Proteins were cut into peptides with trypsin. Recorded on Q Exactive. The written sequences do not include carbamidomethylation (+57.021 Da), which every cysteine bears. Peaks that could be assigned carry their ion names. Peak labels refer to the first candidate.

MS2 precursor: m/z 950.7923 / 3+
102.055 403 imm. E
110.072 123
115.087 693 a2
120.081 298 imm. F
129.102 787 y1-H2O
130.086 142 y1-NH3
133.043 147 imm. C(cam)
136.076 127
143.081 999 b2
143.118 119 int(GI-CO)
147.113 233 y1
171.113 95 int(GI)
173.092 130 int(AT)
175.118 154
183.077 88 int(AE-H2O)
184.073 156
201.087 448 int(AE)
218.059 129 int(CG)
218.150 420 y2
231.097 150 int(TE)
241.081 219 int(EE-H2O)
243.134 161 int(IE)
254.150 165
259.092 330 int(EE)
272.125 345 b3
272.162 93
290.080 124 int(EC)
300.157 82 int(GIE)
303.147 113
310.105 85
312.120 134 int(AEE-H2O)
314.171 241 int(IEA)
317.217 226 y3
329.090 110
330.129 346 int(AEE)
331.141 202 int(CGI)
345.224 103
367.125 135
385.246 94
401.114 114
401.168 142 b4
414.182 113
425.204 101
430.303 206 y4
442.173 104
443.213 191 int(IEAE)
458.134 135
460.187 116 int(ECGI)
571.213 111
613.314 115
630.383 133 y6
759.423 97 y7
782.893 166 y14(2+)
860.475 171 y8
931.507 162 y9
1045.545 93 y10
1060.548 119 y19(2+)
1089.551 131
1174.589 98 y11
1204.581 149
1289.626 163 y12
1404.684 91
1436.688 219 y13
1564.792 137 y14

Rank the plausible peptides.
1. AAEECGIEAELIKFDENATEAELVAK: 99%